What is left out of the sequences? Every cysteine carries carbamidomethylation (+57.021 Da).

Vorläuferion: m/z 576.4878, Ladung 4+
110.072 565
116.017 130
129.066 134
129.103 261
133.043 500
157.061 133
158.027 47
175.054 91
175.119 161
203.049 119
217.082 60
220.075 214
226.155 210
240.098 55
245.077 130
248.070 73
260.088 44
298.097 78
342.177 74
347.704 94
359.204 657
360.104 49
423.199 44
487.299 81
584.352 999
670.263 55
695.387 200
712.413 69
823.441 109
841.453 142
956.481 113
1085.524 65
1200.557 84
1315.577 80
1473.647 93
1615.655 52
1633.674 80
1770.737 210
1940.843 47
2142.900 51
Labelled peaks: 175.119 is y1 +R, 359.204 is y3 +PS, 487.299 is y4 +K, 584.352 is y5 +P, 712.413 is y6 +Q, 841.453 is y7 +E, 956.481 is y8 +D, 1085.524 is y9 +E, 1200.557 is y10 +D, 1315.577 is y11 +D, 1473.647 is y13 +GT, 1633.674 is y14 +C, 1770.737 is y15 +H, 1940.843 is y17 +GI, 2142.900 is y19 +SD, 248.070 is b2 +CS, 670.263 is b6, 342.177 is y3-NH3, 695.387 is y6-NH3, 347.704 is y6-H2O^2, 823.441 is y7-H2O, 1615.655 is y14-H2O, 133.043 is a1, 220.075 is a2, 217.082 is internal TD, 226.155 is internal PK, 245.077 is internal DE, 260.088 is internal SDG, 298.097 is internal HC, 360.104 is internal DDE, 423.199 is internal DGIH, 110.072 is imm H
Top hit: CSDGIHCGTDDEDEQPKPSR [0.99]
Modified residues: only the fixed ones
Theoretical neutral mass: 2301.9226 Da
Precursor neutral mass: 2301.922 Da

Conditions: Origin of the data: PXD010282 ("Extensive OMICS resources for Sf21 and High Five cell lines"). Organisms in this study: Spodoptera frugiperda and Trichoplusia ni. Recorded for this sample: strain: Sf21; material: cells; extract: tryptic peptides, high pH reversed-phase prefractionated; method: MaxQuant Andromeda peak list, HCD FTMS. Enzyme used for proteolysis: trypsin. Where isotope peaks gave a fragment's charge, it was converted to its singly charged m/z.